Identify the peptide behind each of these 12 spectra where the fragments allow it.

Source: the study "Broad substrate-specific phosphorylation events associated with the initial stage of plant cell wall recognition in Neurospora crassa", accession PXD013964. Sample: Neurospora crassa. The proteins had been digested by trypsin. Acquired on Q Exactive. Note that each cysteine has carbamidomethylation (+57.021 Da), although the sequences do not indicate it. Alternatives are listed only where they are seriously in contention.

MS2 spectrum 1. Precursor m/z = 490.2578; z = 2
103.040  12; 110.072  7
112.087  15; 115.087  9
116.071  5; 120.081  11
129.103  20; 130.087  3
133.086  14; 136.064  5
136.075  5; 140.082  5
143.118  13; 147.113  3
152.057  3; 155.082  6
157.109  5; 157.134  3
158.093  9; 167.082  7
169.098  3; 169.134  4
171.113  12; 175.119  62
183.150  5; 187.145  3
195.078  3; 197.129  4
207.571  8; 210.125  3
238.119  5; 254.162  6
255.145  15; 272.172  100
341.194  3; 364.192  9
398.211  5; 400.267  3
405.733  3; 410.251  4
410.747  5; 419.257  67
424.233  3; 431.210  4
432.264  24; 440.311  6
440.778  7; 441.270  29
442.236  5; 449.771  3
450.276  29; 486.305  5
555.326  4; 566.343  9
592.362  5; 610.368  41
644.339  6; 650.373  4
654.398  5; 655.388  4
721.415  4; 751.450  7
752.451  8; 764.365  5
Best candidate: VALRTS[Phospho]PR
Reliability: 95%
Molecular formula: C38H71N14O14P
Calculated mass: 978.5012 Da
Peak annotations:
  112.087 Imm-R-NH3
  143.118 a2
  157.109 y1-H2O
  158.093 y1-NH3
  171.113 b2
  175.119 y1
  254.162 y2-H2O
  255.145 y2-NH3
  272.172 y2
  341.194 y3-H3PO4
  441.270 parent-H3PO4^2+
  442.236 y4-H3PO4
  610.368 b6-H3PO4

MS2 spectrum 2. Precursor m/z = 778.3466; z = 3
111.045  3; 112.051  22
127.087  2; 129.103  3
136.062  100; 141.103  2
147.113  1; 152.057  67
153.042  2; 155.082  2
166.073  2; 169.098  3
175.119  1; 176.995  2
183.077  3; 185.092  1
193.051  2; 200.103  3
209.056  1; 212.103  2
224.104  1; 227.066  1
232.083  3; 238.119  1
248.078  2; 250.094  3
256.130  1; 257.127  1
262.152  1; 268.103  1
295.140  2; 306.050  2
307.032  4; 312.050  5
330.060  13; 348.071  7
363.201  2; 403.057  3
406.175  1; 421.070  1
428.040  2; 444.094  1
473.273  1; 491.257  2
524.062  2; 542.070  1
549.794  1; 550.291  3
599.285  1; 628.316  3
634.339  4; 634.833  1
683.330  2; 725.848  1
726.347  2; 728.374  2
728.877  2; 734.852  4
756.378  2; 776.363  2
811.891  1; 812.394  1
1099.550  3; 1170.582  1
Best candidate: AQGPSATAT[Phospho]PNSASQQQHQTSR
Reliability: 65%
Runners-up: AQGPSATATPNS[Phospho]ASQQQHQTSR, probability 15%; AQGPSATATPNSAS[Phospho]QQQHQTSR, probability 10%
The fragments leave the site open.
Peak annotations, taking the likeliest candidate:
  175.119 y1
  183.077 b2-NH3
  200.103 b2
  257.127 b3
  262.152 y2
  363.201 y3
  491.257 y4
  628.316 y5
  725.848 y13-H2O^2+
  726.347 y13-NH3^2+
  734.852 y13^2+
  756.378 y6
  776.363 y14-H3PO4^2+
  811.891 y15-H3PO4^2+
  812.394 y15-H3PO4^2+ isotope
  1170.582 y10

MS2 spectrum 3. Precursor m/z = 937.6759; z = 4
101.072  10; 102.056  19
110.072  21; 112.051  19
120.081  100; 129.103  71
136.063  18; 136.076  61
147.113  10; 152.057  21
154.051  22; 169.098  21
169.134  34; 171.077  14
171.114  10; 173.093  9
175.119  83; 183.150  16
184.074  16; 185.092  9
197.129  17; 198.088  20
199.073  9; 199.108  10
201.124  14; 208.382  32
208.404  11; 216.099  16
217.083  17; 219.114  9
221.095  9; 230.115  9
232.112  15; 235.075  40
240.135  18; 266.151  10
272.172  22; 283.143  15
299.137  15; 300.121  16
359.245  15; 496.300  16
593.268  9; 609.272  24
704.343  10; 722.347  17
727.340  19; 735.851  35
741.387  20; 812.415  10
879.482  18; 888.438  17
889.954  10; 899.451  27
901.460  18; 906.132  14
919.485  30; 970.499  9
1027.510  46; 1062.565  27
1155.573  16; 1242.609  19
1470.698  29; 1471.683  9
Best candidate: SM[Oxidation]FNLLCVSETAQS[Phospho]PVTGASTPMSQGASANMHALR
Reliability: 55%
Runners-up: SM[Oxidation]FNLLCVS[Phospho]ETAQSPVTGASTPMSQGASANMHALR, probability 20%; SM[Oxidation]FNLLCVSET[Phospho]AQSPVTGASTPMSQGASANMHALR, probability 5%
The fragments leave the site open.
Peak annotations, taking the likeliest candidate:
  101.072 Imm-Q
  102.056 Imm-E
  110.072 Imm-H
  120.081 Imm-F
  169.134 internal-PV-CO
  171.077 b2-CH4SO
  171.114 internal-TP-CO
  173.093 internal-TA
  175.119 y1
  197.129 internal-PV
  198.088 internal-SQ-H2O
  199.073 internal-SE-H2O
  199.108 internal-TP
  201.124 internal-VT
  216.099 internal-SQ
  217.083 internal-SE
  230.115 internal-TGA
  235.075 b2
  359.245 y3
  496.300 y4
  609.272 b5
  704.343 b6-H2O
  722.347 b6
  727.340 y14-NH3^2+
  735.851 y14^2+
  741.387 y6
  812.415 y7
  899.451 y8
  970.499 y9
  1027.510 y10
  1155.573 y11
  1242.609 y12
  1470.698 y14

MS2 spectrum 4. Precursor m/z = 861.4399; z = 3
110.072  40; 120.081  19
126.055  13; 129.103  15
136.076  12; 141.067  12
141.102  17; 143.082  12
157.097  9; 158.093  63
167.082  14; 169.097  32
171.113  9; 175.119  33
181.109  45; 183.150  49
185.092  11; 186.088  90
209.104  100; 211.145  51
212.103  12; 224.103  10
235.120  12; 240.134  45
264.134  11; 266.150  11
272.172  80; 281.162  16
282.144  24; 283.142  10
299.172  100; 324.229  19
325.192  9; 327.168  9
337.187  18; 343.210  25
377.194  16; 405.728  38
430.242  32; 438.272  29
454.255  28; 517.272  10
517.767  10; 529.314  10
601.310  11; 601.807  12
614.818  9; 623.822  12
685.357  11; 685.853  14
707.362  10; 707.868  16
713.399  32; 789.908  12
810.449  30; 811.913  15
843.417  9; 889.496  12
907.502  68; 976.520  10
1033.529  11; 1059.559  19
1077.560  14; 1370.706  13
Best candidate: NAIPIINPATGITMTS[Phospho]PPPSVSPAR
Reliability: 80%
Runners-up: NAIPIINPATGITMT[Phospho]SPPPSVSPAR, probability 5%
The fragments leave the site open.
Peak annotations, taking the likeliest candidate:
  158.093 a2
  175.119 y1
  186.088 b2
  281.162 b3-H2O
  282.144 b3-NH3
  283.142 internal-NPA
  299.172 b3
  324.229 internal-IPI
  327.168 internal-PATG
  343.210 y3
  405.728 y8^2+
  430.242 y4
  438.272 internal-PIIN
  454.255 y9^2+
  529.314 y5
  713.399 y7
  810.449 y8
  889.496 y9-H2O
  907.502 y9
  976.520 y10-H3PO4

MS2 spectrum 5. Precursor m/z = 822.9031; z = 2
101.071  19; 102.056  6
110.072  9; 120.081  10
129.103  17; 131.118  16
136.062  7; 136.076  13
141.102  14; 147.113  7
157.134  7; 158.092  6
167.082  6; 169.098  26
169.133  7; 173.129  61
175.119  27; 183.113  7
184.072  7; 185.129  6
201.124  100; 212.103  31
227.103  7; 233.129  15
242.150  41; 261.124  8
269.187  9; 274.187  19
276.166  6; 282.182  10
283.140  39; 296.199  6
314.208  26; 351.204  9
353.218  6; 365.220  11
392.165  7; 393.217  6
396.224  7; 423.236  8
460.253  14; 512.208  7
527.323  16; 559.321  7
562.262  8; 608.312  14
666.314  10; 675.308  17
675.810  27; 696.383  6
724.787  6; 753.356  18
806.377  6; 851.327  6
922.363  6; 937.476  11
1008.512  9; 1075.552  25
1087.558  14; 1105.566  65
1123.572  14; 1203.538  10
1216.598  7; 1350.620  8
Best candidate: SLIQPALAS[Phospho]SSSFTR
Reliability: 35%
Runners-up: SLIQPALASSS[Phospho]SFTR, probability 20%; SLIQPALASS[Phospho]SSFTR, probability 20%; SLIQPALASSSS[Phospho]FTR, probability 20%
The fragments leave the site open.
Peak annotations, taking the likeliest candidate:
  101.071 Imm-Q
  120.081 Imm-F
  141.102 internal-PA-CO
  157.134 internal-AL-CO
  158.092 y1-NH3
  169.098 internal-PA
  173.129 a2
  175.119 y1
  183.113 b2-H2O
  185.129 internal-AL
  201.124 b2
  242.150 internal-IQ
  276.166 y2
  282.182 internal-PAL
  296.199 b3-H2O
  314.208 b3
  353.218 internal-PALA
  423.236 y3
  666.314 y12^2+
  753.356 y7-H3PO4
  851.327 y7
  922.363 y8
  937.476 y9-H3PO4
  1008.512 y10-H3PO4
  1105.566 y11-H3PO4
  1203.538 y11

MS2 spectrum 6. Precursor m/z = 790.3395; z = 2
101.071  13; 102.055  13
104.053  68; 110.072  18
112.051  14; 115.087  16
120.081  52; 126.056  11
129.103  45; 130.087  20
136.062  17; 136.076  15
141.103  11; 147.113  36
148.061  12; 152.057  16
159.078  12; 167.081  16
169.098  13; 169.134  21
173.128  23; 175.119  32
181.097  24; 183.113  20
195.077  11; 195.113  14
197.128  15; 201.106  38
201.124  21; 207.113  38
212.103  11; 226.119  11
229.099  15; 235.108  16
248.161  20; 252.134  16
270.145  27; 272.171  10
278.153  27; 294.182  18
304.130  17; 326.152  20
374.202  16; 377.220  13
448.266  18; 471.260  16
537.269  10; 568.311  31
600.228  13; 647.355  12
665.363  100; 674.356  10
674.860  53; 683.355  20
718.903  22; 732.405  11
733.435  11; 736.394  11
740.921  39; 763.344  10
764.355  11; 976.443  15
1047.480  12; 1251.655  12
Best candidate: LSSFAS[Phospho]DDSAAAVMK
Reliability: 70%
Runners-up: LSSFASDDS[Phospho]AAAVMK, probability 25%
The fragments leave the site open.
Peak annotations, taking the likeliest candidate:
  104.053 Imm-M
  120.081 Imm-F
  129.103 y1-H2O
  130.087 y1-NH3
  147.113 y1
  173.128 a2
  183.113 b2-H2O
  201.124 b2
  270.145 b3-H2O
  278.153 y2
  377.220 y3
  448.266 y4
  976.443 y10-H3PO4
  1047.480 y11-H3PO4

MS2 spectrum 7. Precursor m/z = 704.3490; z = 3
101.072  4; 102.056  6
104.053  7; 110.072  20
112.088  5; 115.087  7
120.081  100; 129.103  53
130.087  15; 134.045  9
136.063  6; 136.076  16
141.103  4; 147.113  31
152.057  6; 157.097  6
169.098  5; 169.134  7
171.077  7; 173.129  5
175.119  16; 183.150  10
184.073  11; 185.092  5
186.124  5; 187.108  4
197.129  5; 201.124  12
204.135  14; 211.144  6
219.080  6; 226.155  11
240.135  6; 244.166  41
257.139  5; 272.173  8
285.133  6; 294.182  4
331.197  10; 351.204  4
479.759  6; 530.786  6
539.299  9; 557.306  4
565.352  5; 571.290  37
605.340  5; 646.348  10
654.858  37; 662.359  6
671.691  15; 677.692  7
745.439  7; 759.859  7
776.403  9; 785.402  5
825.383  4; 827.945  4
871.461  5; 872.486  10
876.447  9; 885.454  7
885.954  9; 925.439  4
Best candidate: RSEAIASSRNS[Phospho]PLSMLSPK
Reliability: 80%
Peak annotations:
  102.056 Imm-E
  104.053 Imm-M
  112.088 Imm-R-NH3
  129.103 y1-H2O
  130.087 y1-NH3
  147.113 y1
  157.097 y3-H2O^2+
  226.155 y2-H2O
  244.166 y2
  331.197 y3
  479.759 b9^2+
  539.299 b5-H2O
  557.306 b5
  571.290 b11-H3PO4^2+
  662.359 y6
  671.691 parent-H3PO4^3+
  759.859 b14-H2O^2+
  785.402 b15-H3PO4^2+
  825.383 b15-H2O^2+
  872.486 y8
  885.454 b17-H3PO4^2+
  885.954 b17-H3PO4^2+ isotope
  925.439 b17-H2O^2+

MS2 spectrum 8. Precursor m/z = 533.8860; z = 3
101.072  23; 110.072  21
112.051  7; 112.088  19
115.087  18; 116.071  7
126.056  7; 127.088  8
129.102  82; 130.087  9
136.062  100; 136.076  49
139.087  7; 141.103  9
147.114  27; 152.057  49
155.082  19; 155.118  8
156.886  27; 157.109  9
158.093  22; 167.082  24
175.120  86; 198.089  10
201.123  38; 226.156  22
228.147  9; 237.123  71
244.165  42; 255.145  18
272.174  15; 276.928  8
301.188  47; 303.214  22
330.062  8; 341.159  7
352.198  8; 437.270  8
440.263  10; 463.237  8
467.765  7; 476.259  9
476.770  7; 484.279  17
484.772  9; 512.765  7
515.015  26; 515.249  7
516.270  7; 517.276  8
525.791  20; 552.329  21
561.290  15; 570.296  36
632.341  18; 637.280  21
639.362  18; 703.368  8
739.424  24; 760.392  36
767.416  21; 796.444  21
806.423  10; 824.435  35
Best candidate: T[Phospho]YT[Phospho]GGSIGAAEEKR
Reliability: 35%
Runners-up: T[Phospho]YTGGS[Phospho]IGAAEEKR, probability 15%; TYT[Phospho]GGS[Phospho]IGAAEEKR, probability 15%; T[Phospho]Y[Phospho]TGGSIGAAEEKR, probability 15%
The fragments leave the site open.
Peak annotations, taking the likeliest candidate:
  112.088 Imm-R-NH3
  136.076 Imm-Y
  157.109 y1-H2O
  158.093 y1-NH3
  175.120 y1
  303.214 y2
  561.290 y4
  632.341 y5
  703.368 y6
  760.392 y7

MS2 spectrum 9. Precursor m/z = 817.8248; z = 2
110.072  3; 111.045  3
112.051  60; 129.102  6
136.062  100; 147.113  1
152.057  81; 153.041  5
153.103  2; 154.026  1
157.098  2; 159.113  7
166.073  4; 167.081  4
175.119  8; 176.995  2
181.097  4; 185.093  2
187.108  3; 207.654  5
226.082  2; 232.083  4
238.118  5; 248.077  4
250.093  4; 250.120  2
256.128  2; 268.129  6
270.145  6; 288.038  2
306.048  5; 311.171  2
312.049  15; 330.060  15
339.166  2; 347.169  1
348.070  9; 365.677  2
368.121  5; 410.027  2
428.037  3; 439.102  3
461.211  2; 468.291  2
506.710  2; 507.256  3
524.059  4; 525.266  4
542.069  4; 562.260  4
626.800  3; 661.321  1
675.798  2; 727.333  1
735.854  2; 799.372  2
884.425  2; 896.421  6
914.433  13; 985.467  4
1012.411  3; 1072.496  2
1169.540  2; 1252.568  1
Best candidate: SVT[Phospho]PSAPSS[Phospho]VTNGDR
Reliability: 65%
Runners-up: SVT[Phospho]PSAPS[Phospho]SVTNGDR, probability 20%
The fragments leave the site open.
Peak annotations, taking the likeliest candidate:
  159.113 a2
  175.119 y1
  187.108 b2
  270.145 b3-H3PO4
  347.169 y3
  365.677 y7-H3PO4^2+
  368.121 b3
  461.211 y4
  506.710 y9^2+
  525.266 b6-H3PO4
  562.260 y5
  661.321 y6
  914.433 y9-H3PO4
  985.467 y10-H3PO4
  1012.411 y9
  1072.496 y11-H3PO4

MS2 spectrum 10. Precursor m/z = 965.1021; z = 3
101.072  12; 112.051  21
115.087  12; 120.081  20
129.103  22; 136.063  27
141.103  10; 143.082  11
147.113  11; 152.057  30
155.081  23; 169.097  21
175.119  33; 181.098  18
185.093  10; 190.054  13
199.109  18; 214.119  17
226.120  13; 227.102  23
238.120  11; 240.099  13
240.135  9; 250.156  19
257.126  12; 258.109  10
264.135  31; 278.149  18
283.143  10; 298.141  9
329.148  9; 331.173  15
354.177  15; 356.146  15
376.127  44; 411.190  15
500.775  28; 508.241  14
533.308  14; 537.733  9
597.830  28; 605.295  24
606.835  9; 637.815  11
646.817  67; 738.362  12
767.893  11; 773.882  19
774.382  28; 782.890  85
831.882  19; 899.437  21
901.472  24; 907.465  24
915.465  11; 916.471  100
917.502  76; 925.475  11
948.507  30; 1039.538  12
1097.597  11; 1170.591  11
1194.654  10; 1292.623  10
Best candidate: SSTAKS[Phospho]PPPPTDPEEPPT[Phospho]PSSIGTSIR
Reliability: 30%
Runners-up: S[Phospho]STAKSPPPPTDPEEPPT[Phospho]PSSIGTSIR, probability 10%; SS[Phospho]TAKSPPPPTDPEEPPT[Phospho]PSSIGTSIR, probability 5%; SSTAKSPPPPT[Phospho]DPEEPPT[Phospho]PSSIGTSIR, probability 5%
The fragments leave the site open.
Peak annotations, taking the likeliest candidate:
  175.119 y1
  258.109 b3-H2O
  329.148 b4-H2O
  356.146 internal-PEE
  376.127 internal-PPT[Phospho]
  411.190 internal-PPTD
  500.775 y10-H3PO4^2+
  508.241 internal-PPPTD
  533.308 y5
  597.830 y12-H3PO4^2+
  605.295 internal-PPPPTD
  637.815 y12-H2O^2+
  646.817 y12^2+
  917.502 y9
  1097.597 y11-H3PO4
  1194.654 y12-H3PO4
  1292.623 y12

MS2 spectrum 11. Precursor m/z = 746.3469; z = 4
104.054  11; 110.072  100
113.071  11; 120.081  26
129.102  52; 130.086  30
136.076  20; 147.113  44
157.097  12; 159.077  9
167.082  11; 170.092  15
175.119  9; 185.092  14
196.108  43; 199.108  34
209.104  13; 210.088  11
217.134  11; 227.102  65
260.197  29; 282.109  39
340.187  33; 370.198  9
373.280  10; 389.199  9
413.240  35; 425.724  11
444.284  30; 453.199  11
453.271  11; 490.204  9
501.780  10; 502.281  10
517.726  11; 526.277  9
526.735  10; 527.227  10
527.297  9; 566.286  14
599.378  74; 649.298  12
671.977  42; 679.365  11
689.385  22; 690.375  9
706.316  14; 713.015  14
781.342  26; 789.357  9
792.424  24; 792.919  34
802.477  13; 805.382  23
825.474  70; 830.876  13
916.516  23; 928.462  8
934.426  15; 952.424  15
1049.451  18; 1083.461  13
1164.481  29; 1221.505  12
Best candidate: SFREEGVEDDGPKDVTGT[Phospho]SAPEPEILK
Reliability: 45%
Runners-up: SFREEGVEDDGPKDVTGTS[Phospho]APEPEILK, probability 30%; SFREEGVEDDGPKDVT[Phospho]GTSAPEPEILK, probability 20%
The fragments leave the site open.
Peak annotations, taking the likeliest candidate:
  120.081 Imm-F
  129.102 y1-H2O
  130.086 y1-NH3
  147.113 y1
  196.108 b3^2+
  260.197 y2
  340.187 internal-PEI
  373.280 y3
  413.240 y7^2+
  453.199 internal-PEPE
  453.271 internal-PEIL
  566.286 internal-PEPEI
  599.378 y5
  649.298 b5
  679.365 internal-PEPEIL
  706.316 b6
  781.342 b14^2+
  805.382 b7
  825.474 y7
  830.876 b15^2+
  934.426 b8
  1049.451 b9
  1164.481 b10
  1221.505 b11

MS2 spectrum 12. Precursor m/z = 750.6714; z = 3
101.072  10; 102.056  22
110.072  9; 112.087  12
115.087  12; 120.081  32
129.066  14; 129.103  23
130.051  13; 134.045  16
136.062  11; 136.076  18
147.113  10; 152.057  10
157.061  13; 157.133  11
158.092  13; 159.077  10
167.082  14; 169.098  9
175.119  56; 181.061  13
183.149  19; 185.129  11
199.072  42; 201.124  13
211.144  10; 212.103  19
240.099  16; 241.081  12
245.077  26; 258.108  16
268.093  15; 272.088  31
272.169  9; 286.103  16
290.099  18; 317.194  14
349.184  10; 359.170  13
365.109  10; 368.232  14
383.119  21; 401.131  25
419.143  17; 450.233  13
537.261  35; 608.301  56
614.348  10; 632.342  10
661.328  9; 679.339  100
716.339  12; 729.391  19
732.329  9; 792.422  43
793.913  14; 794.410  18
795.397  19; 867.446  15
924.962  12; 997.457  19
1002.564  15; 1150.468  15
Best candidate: [Acetyl]-SSSDFETERS[Phospho]PLLAASTSSR
Reliability: 98%
Molecular formula: C89H145N26O40P
Calculated mass: 2248.9849 Da
Peak annotations:
  102.056 a1
  112.087 Imm-R-NH3
  120.081 Imm-F
  130.051 b1
  157.133 internal-LA-CO
  158.092 y1-NH3
  159.077 internal-AS
  175.119 y1
  183.149 internal-PL-CO
  185.129 internal-LA
  199.072 b2-H2O
  211.144 internal-PL
  272.088 internal-SSD-H2O
  286.103 b3-H2O
  290.099 internal-SSD
  349.184 y3
  401.131 b4-H2O
  419.143 b4
  450.233 y4
  537.261 y5
  608.301 y6
  614.348 y12-H3PO4^2+
  661.328 y7-H2O
  679.339 y7
  729.391 y14-H3PO4^2+
  792.422 y8
  793.913 y15-H3PO4^2+
  794.410 y15-H3PO4^2+ isotope
  867.446 y16-H3PO4^2+
  924.962 y17-H3PO4^2+
  1002.564 y10
  1150.468 b10-H3PO4